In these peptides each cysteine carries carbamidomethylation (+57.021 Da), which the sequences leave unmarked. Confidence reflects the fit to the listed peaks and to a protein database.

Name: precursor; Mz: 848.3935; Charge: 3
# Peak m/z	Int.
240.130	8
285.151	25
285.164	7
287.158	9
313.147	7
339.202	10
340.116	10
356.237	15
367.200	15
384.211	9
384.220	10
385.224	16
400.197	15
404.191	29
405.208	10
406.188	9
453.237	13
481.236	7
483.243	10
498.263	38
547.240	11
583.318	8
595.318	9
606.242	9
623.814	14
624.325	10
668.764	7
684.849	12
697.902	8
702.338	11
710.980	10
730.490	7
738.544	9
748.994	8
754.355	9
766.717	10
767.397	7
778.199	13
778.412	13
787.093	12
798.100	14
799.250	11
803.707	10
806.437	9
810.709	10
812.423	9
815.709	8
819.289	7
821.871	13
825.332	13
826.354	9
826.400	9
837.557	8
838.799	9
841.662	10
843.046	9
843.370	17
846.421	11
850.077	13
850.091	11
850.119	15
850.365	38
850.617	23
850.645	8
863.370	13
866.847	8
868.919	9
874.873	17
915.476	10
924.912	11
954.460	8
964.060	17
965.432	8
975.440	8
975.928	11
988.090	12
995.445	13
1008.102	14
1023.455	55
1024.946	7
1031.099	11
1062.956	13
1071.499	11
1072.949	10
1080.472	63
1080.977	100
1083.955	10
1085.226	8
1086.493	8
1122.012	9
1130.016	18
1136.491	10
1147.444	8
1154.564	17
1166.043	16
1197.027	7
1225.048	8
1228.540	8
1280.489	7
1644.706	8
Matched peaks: 1080.98 y19++ iso1, 1080.47 y19++, 1023.46 y18++, 498.26 b5, 404.19 y3, 285.15 b3, 1130.02 y20++, 874.87 y15++, 367.20 b4-NH3, 623.81 b12-NH3++, 825.33 y14++, 778.41 b8-NH3, 384.22 b4, 595.32 b6, 606.24 y5, 313.15 internal-NPT, 481.24 b5-NH3
Likeliest peptide: VNAVNPTVVMTHMGQATWSDPCK
How sure: very likely
PTMs: only the fixed ones
Chemical formula: C108H171N31O34S3
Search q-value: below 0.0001
Observed mass: 2542.159 Da

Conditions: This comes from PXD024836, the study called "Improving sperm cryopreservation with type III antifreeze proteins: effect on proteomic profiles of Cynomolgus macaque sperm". The sample: organism: Macaca fascicularis; material: sperm. Enzymatic digestion was performed using trypsin. Measurements were performed with timsTOF Pro as the instrument.